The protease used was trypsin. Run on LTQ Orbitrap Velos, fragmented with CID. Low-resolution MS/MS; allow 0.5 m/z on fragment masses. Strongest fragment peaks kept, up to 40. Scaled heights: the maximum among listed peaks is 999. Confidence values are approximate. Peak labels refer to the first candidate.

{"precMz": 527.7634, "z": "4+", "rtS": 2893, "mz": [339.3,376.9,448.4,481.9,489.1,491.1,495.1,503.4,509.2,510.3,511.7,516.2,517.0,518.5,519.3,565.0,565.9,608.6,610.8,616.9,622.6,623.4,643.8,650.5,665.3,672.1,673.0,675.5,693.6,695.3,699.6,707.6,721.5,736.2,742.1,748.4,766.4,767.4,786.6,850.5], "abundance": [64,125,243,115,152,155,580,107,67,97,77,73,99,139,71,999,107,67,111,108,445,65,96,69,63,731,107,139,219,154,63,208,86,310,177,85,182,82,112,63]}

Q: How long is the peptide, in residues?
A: The peptide is 18 residues long.

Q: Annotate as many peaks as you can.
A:
* 481.9 = b9-H2O²⁺
* 491.1 = b9²⁺ or y13³⁺
* 509.2 = a4
* 516.2 = y8²⁺
* 565.0 = y9²⁺
* 616.9 = y16³⁺
* 622.6 = y10²⁺
* 665.3 = y5-NH3
* 672.1 = y11²⁺
* 695.3 = b6
* 707.6 = y12²⁺
* 736.2 = y13²⁺
* 748.4 = b7-H2O
* 766.4 = b7
* 767.4 = b7 iso1
* 786.6 = y14²⁺

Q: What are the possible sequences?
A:
1) LM(ox)FETGAVDPHVIDEYKK [99%]

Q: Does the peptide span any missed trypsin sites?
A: Missed cleavages: 1; C-terminal to K17.

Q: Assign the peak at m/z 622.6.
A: That peak, m/z 622.6, is y10²⁺: the last 10 residues (DPHVIDEYKK), charge 2+.